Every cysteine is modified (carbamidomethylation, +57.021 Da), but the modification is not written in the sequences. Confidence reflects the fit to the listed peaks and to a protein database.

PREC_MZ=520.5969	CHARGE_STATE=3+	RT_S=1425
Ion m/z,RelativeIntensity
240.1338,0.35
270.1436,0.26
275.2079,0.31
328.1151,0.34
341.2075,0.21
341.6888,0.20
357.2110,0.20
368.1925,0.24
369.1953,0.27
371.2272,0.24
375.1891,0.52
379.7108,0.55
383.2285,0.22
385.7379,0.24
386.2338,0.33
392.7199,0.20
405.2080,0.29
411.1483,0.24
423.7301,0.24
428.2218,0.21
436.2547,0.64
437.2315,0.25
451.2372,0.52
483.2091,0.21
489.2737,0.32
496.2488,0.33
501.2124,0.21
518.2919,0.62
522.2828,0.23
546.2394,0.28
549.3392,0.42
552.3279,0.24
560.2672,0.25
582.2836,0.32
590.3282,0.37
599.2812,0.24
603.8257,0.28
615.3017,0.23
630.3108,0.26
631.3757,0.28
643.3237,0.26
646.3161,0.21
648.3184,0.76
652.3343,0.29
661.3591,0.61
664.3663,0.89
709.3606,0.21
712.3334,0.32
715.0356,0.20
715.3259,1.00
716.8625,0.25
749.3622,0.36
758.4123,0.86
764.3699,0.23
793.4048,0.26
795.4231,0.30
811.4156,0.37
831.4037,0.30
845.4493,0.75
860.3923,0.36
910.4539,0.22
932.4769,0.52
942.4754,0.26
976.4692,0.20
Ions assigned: y2 = 275.2079, y5 = 648.3184, y6 = 749.3622, y6^2+ = 375.1891, b6^2+ = 341.6888, b7 = 811.4156, y3-18 = 386.2338, y5-18 = 630.3108, y7-18 = 860.3923, b4-18 = 436.2547, b4-17 = 437.2315, b5-18 = 549.3392, b6-18 = 664.3663, b7-18 = 793.4048, int. KLD = 357.2110
Ranking: {"[+26.0157]-EGLKLDETEDEKK": "30%"}

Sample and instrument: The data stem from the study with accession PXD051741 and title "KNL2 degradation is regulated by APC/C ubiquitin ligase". Sample origin: Arabidopsis thaliana. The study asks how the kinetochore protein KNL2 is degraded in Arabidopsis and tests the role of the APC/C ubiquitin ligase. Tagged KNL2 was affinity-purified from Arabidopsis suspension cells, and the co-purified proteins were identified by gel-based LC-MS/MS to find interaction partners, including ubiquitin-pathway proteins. The sample: extract: IgG bead affinity purification, in-gel tryptic digest. The digesting enzyme was trypsin. Acquisition instrument: maXis.